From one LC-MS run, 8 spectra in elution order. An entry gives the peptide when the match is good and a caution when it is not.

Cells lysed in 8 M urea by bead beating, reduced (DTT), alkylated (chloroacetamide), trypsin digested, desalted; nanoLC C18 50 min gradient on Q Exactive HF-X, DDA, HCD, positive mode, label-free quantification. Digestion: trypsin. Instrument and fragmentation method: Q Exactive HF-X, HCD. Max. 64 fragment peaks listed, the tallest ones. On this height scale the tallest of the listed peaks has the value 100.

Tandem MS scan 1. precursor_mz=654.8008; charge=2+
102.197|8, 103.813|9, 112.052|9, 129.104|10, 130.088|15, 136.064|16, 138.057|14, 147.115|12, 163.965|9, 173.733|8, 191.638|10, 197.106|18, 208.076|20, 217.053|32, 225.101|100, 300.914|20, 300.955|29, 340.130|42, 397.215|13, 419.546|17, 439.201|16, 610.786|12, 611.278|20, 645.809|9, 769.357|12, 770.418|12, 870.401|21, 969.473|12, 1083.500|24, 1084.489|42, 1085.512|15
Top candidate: SHDVTN(+0.98)QESYK
How sure: medium, 80%
Runners-up: SHDVTNQ(+0.98)ESYK (very low, 15%)
The doubt is over which residue is modified.
Annotation (top candidate): 225.101 (b2), 340.130 (b3), 1084.489 (y9), 870.401 (y7), 611.278 (y10 2+), 197.106 (a2), 439.201 (b4), 130.088 (y1-NH3), 397.215 (y3), 969.473 (y8), 769.357 (y6), 147.115 (y1), 129.104 (y1-H2O)

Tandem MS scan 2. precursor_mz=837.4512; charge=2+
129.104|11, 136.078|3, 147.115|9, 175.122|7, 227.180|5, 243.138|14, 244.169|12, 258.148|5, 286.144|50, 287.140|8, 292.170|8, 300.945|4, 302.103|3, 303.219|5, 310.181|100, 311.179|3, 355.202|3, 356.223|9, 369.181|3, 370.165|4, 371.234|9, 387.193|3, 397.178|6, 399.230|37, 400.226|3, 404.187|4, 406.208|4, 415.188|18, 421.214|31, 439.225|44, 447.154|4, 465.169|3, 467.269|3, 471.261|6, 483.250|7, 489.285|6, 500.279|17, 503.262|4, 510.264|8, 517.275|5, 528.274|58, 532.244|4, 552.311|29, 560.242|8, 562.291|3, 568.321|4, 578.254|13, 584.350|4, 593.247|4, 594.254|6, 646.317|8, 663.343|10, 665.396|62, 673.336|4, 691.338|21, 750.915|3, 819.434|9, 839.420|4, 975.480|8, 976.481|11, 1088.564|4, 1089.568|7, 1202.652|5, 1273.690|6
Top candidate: TANIALIHYADGEKR via the M+2 peak
How sure: low, 55%
Runners-up: nothing close
Annotation: 976.481 (y8 isotope), 975.480 (y8), 287.140 (b3), 175.122 (y1), 1089.568 (y9 isotope), 489.285 (y4), 471.261 (b5), 303.219 (y2), 584.350 (b6), 1088.564 (y9), 400.226 (b4), 136.078 (immonium Y)

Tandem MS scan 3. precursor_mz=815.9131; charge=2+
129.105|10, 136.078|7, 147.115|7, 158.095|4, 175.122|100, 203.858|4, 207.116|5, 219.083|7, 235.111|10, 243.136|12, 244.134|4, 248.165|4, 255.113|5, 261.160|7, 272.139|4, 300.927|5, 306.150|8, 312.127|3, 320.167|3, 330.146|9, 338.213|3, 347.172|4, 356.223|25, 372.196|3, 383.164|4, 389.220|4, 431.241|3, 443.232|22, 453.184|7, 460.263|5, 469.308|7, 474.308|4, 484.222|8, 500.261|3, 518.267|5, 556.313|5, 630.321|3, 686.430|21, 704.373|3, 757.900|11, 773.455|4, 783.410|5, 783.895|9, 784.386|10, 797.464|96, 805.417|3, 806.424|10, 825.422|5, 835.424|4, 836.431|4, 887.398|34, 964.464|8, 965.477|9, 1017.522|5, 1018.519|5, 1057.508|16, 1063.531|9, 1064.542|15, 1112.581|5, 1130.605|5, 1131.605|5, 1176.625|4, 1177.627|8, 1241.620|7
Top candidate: YAAM(+15.99)IVENSESGITK via the M+2 peak
How sure: fairly high, 90%
Runners-up: nothing close
Annotation: 1064.542 (y10 isotope), 129.105 (y1-H2O), 235.111 (b2), 1063.531 (y10), 1177.627 (y11 isotope), 964.464 (y9), 306.150 (b3), 147.115 (y1), 136.078 (immonium Y), 453.184 (b4), 207.116 (a2), 836.431 (y8 isotope), 835.424 (y8), 248.165 (y2), 1176.625 (y11)

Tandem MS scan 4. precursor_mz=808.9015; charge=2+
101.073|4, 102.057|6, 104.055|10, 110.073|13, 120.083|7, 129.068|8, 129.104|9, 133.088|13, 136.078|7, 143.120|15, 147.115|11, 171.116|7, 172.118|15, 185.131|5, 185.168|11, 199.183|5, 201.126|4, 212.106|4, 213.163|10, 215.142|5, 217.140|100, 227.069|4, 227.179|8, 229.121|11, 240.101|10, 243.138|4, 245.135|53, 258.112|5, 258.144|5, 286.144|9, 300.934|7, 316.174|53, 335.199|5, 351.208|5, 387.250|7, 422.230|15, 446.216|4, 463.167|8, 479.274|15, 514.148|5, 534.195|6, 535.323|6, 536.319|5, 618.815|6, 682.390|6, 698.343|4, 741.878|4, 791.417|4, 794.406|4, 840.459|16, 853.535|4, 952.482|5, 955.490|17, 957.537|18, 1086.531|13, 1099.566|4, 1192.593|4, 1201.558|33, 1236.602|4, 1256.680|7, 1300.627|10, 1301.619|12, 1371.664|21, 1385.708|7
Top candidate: MIAVDMDGTFLSSTK via the M+1 peak
How sure: high, 99%
Runners-up: nothing close
Annotation: 217.140 (a2), 316.174 (b3), 245.135 (b2), 1201.558 (y11), 1371.664 (y13), 955.490 (y9), 840.459 (y8), 422.230 (y4), 143.120 (internal AV-CO), 1086.531 (y10), 1301.619 (y12 isotope), 147.115 (y1), 104.055 (immonium M), 1300.627 (y12), 129.104 (y1-H2O), 286.144 (internal AVD), 120.083 (immonium F), 171.116 (internal AV), 682.390 (y6), 185.131 (internal IA), 335.199 (y3), 201.126 (internal LS)

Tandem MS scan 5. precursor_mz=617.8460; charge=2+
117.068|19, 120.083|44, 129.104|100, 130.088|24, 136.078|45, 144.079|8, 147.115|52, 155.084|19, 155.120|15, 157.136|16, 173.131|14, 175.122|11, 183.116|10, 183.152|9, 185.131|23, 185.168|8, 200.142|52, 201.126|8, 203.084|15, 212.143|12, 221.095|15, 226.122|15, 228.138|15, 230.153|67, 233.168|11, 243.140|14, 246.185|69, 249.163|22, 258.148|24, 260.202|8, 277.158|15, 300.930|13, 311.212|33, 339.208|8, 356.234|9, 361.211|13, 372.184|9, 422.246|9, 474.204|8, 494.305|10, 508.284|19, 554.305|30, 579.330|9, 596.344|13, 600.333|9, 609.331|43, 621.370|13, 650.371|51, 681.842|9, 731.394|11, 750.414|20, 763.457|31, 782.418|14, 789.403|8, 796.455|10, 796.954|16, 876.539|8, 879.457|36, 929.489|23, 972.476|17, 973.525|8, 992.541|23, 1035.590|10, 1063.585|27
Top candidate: (+43.01)-KAIEEIFDVK
How sure: fairly high, 90%
Runners-up: nothing close
Annotation: 129.104 (y1-H2O), 246.185 (y2), 147.115 (y1), 120.083 (immonium F), 609.331 (prec-NH3 2+), 879.457 (y7), 1063.585 (y9), 130.088 (y1-NH3), 992.541 (y8), 750.414 (y6), 508.284 (y4), 972.476 (b8-NH3), 226.122 (b2-NH3), 361.211 (y3), 621.370 (y5), 356.234 (b3), 372.184 (internal IEE), 339.208 (b3-NH3)

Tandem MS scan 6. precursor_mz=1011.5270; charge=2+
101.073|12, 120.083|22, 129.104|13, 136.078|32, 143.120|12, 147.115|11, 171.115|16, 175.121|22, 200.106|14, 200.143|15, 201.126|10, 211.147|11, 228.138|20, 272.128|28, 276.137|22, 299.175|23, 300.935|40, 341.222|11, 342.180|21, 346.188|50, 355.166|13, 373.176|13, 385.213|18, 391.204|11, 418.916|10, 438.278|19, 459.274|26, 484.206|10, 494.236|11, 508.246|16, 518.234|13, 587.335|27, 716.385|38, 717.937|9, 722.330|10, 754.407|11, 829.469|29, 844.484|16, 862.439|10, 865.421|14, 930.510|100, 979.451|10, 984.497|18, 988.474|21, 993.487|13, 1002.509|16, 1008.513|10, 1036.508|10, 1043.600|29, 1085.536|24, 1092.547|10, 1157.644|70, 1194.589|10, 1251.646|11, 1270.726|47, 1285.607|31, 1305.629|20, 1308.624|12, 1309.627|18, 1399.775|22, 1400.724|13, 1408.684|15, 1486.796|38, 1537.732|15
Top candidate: YSN(+0.98)GLSEINITLEQIGNR
How sure: fairly high, 90%
Runners-up: nothing close
Annotation: 930.510 (y8), 1157.644 (y10), 346.188 (y3), 1270.726 (y11), 1486.796 (y13), 716.385 (y6), 136.078 (immonium Y), 1043.600 (y9), 829.469 (y7), 587.335 (y5), 459.274 (y4), 299.175 (internal QIG), 175.121 (y1), 1399.775 (y12), 373.176 (internal SN(+0.98)GL), 518.234 (b5-H2O), 101.073 (immonium Q), 341.222 (internal INI), 979.451 (b9)

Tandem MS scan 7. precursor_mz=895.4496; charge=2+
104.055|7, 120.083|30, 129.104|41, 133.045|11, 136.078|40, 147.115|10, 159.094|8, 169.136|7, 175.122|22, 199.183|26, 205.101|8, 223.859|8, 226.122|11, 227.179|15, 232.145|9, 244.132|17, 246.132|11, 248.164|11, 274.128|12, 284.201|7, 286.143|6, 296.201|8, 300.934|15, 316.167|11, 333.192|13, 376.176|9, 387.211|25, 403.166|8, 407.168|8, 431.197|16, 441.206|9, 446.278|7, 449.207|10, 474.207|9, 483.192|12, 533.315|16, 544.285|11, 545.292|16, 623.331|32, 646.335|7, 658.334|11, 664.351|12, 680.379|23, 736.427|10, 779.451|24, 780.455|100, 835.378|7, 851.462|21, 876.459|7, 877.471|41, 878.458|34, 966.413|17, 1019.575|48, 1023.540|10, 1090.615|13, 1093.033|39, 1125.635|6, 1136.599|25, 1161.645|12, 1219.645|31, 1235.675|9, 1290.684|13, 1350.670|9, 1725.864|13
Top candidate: FGYDAVDGLDEFLVTK via the M+1 peak
How sure: fairly high, 90%
Runners-up: nothing close
Annotation: 129.104 (y1-H2O), 136.078 (immonium Y), 120.083 (immonium F), 1136.599 (y10), 851.462 (y7), 483.192 (b4), 248.164 (y2), 736.427 (y6), 147.115 (y1), 1235.675 (y11), 205.101 (b2)

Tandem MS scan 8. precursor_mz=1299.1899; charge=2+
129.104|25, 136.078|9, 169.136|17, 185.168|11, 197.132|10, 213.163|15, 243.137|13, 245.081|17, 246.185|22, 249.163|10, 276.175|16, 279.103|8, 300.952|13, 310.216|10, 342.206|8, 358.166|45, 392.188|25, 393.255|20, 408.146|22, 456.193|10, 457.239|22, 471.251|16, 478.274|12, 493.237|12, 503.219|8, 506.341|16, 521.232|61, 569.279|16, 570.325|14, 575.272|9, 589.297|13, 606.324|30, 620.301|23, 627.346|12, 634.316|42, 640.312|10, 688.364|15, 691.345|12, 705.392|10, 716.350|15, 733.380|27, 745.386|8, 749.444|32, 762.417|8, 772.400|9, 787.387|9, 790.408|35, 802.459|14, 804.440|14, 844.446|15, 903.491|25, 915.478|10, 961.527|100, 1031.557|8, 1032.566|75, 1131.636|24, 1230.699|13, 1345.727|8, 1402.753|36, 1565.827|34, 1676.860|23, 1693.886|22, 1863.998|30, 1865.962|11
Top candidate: LYDELVGIQYGDVVAPDGWIFKV via the M+1 peak
How sure: high, 99%
Runners-up: nothing close
Annotation: 961.527 (y8), 1032.566 (y9), 521.232 (b4), 358.166 (internal DEL), 634.316 (b5), 1402.753 (y13), 790.408 (b7), 1565.827 (y14), 749.444 (y6), 1863.998 (y17), 606.324 (a5), 733.380 (b6), 392.188 (b3), 903.491 (b8), 1131.636 (y10), 1676.860 (y15-NH3), 457.239 (internal DELV), 246.185 (y2), 1693.886 (y15), 408.146 (internal YDE), 393.255 (y3), 245.081 (internal DE), 276.175 (internal FK), 569.279 (internal PDGWI), 506.341 (y4), 716.350 (internal PDGWIF), 213.163 (internal LV), 1230.699 (y11), 243.137 (internal EL), 493.237 (a4), 185.168 (internal LV-CO), 456.193 (internal PDGW), 249.163 (a2), 705.392 (a6), 772.400 (b7-H2O), 136.078 (immonium Y), 762.417 (a7), 1031.557 (b9), 503.219 (b4-H2O), 342.206 (internal ELV), 279.103 (internal YD), 1345.727 (y12)